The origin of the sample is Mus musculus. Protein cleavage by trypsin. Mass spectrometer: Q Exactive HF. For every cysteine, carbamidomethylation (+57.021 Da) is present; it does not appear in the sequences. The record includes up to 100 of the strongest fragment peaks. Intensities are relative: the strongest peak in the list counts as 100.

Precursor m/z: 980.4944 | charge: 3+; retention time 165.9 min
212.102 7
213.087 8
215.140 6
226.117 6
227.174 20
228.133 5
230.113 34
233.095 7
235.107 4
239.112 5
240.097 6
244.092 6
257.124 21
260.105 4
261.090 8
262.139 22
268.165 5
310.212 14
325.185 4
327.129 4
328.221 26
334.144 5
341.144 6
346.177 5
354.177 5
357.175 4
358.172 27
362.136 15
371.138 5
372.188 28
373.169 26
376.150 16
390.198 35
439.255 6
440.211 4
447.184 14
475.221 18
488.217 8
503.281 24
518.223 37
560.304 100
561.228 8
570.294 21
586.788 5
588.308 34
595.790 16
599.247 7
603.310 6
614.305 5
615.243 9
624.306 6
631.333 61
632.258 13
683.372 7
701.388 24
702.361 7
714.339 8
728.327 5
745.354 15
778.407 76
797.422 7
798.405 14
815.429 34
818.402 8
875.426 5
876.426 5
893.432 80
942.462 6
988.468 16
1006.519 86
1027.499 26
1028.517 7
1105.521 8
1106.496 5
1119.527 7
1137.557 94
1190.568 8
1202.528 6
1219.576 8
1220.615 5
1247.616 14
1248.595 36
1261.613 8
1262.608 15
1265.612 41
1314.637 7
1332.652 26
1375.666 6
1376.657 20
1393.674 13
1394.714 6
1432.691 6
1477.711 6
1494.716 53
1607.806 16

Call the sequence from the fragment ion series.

At charge 3+, a precursor m/z of 980.4944 gives a neutral mass of 2938.461 Da.

Here is the y series, read from the C-terminus and starting from water plus a proton (19.018):
y2 262.139: +243.121 = maybe D + K, or R + S; order not shown
y3 390.198: +128.059 = Q
y4 503.281: +113.083 = L/I
y5 560.304: +57.023 = G
y6 631.333: +71.029 = A
y7 778.407: +147.074 = F
y8 893.432: +115.025 = D
y9 1006.519: +113.087 = L/I
y10 1137.557: +131.038 = M
y11 1265.612: +128.055 = Q
y12 1393.674: +128.062 = Q
y13 1494.716: +101.042 = T
y14 1607.806: +113.090 = L/I
MH+ minus the last y ion: 1331.66 = a gap, left open

b ions in order from the N-terminus, measured from a proton (1.007):
b2 227.174: +226.167 = tentatively L/I + L/I
b3 328.221: +101.047 = T
b5 588.308: +260.087 = maybe E + M; order not shown
b6 701.388: +113.080 = L/I
b7 815.429: +114.041 = N
b9 1027.499: +212.070 = maybe D + P; order not shown
b10 1190.568: +163.069 = Y
b11 1261.613: +71.045 = A
b12 1332.652: +71.039 = A

Result: (226.167 Da)T(260.087 Da)LN(212.070 Da)YAALTQQMLDFAGLQ(243.121 Da), incomplete where a mass is shown. L = Leu or Ile.

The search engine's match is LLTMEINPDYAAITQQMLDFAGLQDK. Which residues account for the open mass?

- LL: calculated 226.168, observed 226.167
- ME: calculated 260.083, observed 260.087
- PD: calculated 212.080, observed 212.070
- DK: calculated 243.122, observed 243.121
Whole peptide: calculated 2938.446 Da, measured 2938.461.

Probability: 0.90
Peak assignments: 262.139 y2, 390.198 y3, 503.281 y4, 560.304 y5, 631.333 y6, 778.407 y7, 893.432 y8, 1006.519 y9, 1137.557 y10, 1265.612 y11, 1393.674 y12, 1494.716 y13, 1607.806 y14, 227.174 b2, 328.221 b3, 588.308 b5, 701.388 b6, 815.429 b7, 1027.499 b9, 1190.568 b10, 1261.613 b11, 1332.652 b12, 372.188 y3-18, 373.169 y3-17, 614.305 y6-17, 875.426 y8-18, 1247.616 y11-18, 1248.595 y11-17, 624.306 y11-18(2+), 1375.666 y12-18, 1376.657 y12-17, 1477.711 y13-17, 310.212 b3-18, 570.294 b5-18, 683.372 b6-18, 797.422 b7-18, 798.405 b7-17, 1314.637 b12-18, 212.102 int NP, 213.087 int PD, 215.140 int LT, 228.133 int IN, 230.113 int TQ, 233.095 int TM, 235.107 int YA, 244.092 int QD, 257.124 int QQ, 260.105 int QM, 261.090 int ME, 325.185 int INP, 327.129 int NPD, 346.177 int LTM, 357.175 int EIN, 358.172 int TQQ, 362.136 int TME, 376.150 int PDY, 440.211 int INPD, 447.184 int PDYA, 475.221 int LTME, 488.217 int MEIN, 518.223 int PDYAA, 876.426 y8-18 isotope